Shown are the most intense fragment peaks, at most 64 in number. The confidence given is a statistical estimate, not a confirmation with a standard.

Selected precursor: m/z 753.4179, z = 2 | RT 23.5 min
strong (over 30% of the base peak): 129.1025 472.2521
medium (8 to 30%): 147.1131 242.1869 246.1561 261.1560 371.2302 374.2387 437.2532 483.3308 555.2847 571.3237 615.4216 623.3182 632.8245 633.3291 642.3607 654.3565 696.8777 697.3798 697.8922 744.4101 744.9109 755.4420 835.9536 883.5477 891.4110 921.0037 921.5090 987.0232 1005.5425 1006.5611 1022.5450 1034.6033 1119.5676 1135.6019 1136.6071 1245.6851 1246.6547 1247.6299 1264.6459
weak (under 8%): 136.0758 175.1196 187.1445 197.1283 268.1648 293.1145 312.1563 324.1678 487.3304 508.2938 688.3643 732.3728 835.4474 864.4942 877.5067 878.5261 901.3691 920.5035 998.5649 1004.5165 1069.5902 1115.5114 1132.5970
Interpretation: LKEEEFDKLLNK
Confidence in the match: 0.99
Precursor mass error: +5.0 ppm; Backbone bonds with an ion: 10 of 11; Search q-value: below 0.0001
Ions assigned:
| m/z | ion |
|---|---|
| 129.1025 | y1-H2O+ |
| 147.1131 | y1+ |
| 242.1869 | b2+ |
| 261.1560 | y2+ |
| 371.2302 | b3+ |
| 374.2387 | y3+ |
| 487.3304 | y4+ |
| 615.4216 | y5+ |
| 632.8245 | y10++ |
| 633.3291 | y10++ iso1 |
| 688.3643 | y11-NH3++ |
| 696.8777 | y11++ |
| 697.3798 | y11++ iso1 |
| 744.4101 | precursor-H2O++ |
| 744.9109 | precursor-NH3++ |
| 877.5067 | y7+ |
| 891.4110 | b7+ |
| 1006.5611 | y8+ |
| 1132.5970 | b9+ |
| 1135.6019 | y9+ |
| 1136.6071 | y9+ iso1 |
| 1245.6851 | b10+ |
| 1247.6299 | y10-NH3+ |
| 1264.6459 | y10+ |

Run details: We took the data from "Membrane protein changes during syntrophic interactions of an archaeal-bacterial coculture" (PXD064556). Species listed for the study: Nitratidesulfovibrio vulgaris str. Hildenborough and Methanococcus maripaludis S2. Sample conditions: treatment: monoculture; material: whole cells; medium: CCMA medium, anaerobic, 37 °C; time: stationary phase. Proteolytic enzyme: trypsin. Tandem mass spectra were obtained on Orbitrap Exploris 480 by means of HCD fragmentation.